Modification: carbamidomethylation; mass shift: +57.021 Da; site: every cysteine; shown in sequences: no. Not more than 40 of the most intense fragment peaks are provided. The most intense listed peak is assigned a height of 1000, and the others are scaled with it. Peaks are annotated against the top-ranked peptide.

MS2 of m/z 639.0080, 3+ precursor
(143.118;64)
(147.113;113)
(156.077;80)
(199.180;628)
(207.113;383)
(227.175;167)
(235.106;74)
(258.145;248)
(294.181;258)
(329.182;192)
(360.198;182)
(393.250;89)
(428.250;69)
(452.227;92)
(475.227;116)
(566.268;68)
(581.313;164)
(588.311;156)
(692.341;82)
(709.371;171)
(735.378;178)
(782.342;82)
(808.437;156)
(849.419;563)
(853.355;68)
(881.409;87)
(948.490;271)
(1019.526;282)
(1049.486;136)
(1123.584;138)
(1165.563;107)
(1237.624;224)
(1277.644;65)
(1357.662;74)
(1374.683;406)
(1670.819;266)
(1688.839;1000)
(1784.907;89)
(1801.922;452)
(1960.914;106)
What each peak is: y1 +K 147.11 | y2 +F 294.18 | y3 +V 393.25 | y5 +GM 581.31 | y6 +Q 709.37 | y7 +V 808.44 | y10 +SEV 1123.58 | y11 +N 1237.62 | y12 +H 1374.68 | y16 1688.84 | y17 +L 1801.92 | b2 +IL 227.18 | b5 +GSG 428.25 | y6-NH3 692.34 | y9-NH3 1019.53 | y12-NH3 1357.66 | y13-H2O^2 735.38 | y16-H2O 1670.82 | y17-NH3 1784.91 | a2 199.18 | LGS internal 258.15 | IHNS internal 452.23
What it could be:
- ILGSGIHNSEVVQGMVFK | high
PTMs: none | Elemental formula: C85H139N23O25S | Precursor error: -0.6 ppm | Explained intensity: 66% | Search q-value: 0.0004 | Protein match: T-complex protein 1 subunit theta (NEMVEDRAFT_v1g244189, A7SBU6) | Location: 206-223 | Protein's organism: Nematostella vectensis | Measured neutral mass: 1914.002 Da | Residues whose order the peaks leave open: G3-G5, S9-V11, G14-M15

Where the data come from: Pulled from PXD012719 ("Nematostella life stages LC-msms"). The sample comes from Nematostella vectensis. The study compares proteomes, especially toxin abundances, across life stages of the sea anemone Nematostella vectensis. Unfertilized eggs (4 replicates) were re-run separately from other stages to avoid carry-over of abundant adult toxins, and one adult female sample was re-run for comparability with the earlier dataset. The peptides result from digestion with trypsin. Source instrument: Q Exactive. Multiply charged fragments may be listed at their singly charged m/z, since the data were charge-deconvoluted.